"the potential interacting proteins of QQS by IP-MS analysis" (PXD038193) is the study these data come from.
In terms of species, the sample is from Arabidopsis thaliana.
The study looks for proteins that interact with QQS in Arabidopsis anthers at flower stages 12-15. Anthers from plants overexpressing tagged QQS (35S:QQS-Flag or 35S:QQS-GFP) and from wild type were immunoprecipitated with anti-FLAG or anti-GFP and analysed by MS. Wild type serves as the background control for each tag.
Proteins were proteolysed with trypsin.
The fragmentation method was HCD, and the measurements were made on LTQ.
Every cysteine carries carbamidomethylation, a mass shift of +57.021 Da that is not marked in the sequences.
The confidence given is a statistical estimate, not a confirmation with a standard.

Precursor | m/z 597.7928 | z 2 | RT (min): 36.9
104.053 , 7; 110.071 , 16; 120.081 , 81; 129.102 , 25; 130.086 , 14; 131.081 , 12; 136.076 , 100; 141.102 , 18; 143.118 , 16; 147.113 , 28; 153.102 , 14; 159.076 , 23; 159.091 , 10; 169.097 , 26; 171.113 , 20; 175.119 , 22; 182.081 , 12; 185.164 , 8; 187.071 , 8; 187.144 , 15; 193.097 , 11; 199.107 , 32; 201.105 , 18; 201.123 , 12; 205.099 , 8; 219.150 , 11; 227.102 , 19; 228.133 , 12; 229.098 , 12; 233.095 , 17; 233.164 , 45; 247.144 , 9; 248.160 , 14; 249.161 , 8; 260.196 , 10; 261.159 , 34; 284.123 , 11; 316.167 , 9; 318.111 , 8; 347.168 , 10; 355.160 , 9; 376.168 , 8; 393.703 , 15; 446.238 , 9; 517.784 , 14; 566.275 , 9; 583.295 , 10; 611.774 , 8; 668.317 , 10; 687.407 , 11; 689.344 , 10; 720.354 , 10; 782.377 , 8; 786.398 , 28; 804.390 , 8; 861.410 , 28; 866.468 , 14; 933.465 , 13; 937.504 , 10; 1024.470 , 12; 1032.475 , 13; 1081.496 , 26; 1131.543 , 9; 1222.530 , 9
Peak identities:
  147.113 y1
  260.196 y2
  804.390 y6
  861.410 y7
  1024.470 y8
  1081.496 y9
  171.113 b2
  129.102 y1-H2O
  130.086 y1-NH3
  153.102 b2-H2O
  316.167 b3-H2O
  143.118 a2
  136.076 imm(Y)
  159.091 imm(W)
Match: LGYGNWDELK
Confidence in the match: 99%
Mods: none | Formula: C55H79N13O17 | Mass error: -0.5 ppm | Bonds covered: 6 of 9 | Stretches of unproven order: N5-E8